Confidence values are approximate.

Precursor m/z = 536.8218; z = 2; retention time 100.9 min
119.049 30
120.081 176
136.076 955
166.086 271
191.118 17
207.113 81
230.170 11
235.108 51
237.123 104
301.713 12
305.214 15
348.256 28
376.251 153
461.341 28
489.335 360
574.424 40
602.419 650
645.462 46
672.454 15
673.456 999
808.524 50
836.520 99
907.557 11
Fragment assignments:
y1	166.086
y2	237.123
b1	376.251
b2	489.335
b3	602.419
b4	673.456
b5	836.520
b6	907.557
a1	348.256
a2	461.341
a3	574.424
a4	645.462
a5	808.524
internal AY-CO	207.113
internal AY	235.108
imm. F	120.081
imm. Y	136.076
tag ion	305.214
Top candidate: (+304.21)-ALLAYAF (prob. 0.90); or (+304.21)-ALIAYAF (prob. 0.10)
These differ only by I and L, which have the same mass.
Formula: C47[13C]7H82N8[15N]2O12
Calculated mass: 1071.6289 Da
Mass error: +0.1 ppm
Intensity explained: 98%
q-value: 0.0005
Measured neutral mass: 1071.629 Da
Peptide ends: one end was not made by the enzyme
Order not fixed by the main ion series: none

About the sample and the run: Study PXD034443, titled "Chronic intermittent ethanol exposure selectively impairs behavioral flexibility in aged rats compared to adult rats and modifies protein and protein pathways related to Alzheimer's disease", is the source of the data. Derived from Rattus norvegicus. Sample conditions: material: hippocampus; time: aged (70 weeks old at start); tmt mix: ethanol gavage and water gavage rats; fraction: 5. Enzyme: trypsin. Instrument used: Q Exactive HF.